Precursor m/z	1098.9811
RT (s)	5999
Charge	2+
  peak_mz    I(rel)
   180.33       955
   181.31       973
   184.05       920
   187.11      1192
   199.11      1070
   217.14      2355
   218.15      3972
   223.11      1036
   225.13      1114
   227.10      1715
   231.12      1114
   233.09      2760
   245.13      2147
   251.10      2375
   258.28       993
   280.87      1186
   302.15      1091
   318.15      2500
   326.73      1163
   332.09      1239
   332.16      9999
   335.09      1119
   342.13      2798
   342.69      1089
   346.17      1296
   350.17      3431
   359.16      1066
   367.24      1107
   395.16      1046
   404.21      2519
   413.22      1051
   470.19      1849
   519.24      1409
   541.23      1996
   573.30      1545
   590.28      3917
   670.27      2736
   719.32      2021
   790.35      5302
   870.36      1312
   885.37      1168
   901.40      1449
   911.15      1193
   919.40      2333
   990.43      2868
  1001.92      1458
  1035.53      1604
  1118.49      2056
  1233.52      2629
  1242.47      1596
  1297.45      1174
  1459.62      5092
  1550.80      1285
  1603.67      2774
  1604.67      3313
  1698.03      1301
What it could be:
#1 YSVMLGSPEDQAEAEADADAK (prob. 99%)
Chemical formula: C91H141N23O38S; Theoretical neutral mass: 2195.9529 Da; Precursor error: -2.4 ppm; Bond coverage: 14 of 20; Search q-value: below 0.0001
Annotated peaks: 332.16: b3-18 | 790.35: y8 | 1459.62: y14 | 218.15: y2 | 590.28: y6 | 350.17: b3 | 1604.67: y16 13C | 990.43: y10 | 342.13: int. PED | 1603.67: y16 | 233.09: b2-18 | 670.27: int. PEDQAE | 1233.52: y12 | 404.21: y4 | 318.15: int. SVM | 251.10: b2 | 217.14: int. ML-28 | 919.40: y9 | 245.13: int. ML | 1118.49: y11 | 719.32: y7 | 541.23: int. PEDQA | 470.19: int. PEDQ | 227.10: int. PE | 519.24: y5 | 187.11: int. SV | 231.12: int. VM | 302.15: int. MLG | 199.11: int. PE-28 | 223.11: a2

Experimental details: Sample source (organism): Chlorobaculum tepidum TLS. Experimental condition: material: whole cell lysate; time: 20 hours post incubation. enzyme=trypsin. Fragmentation: HCD.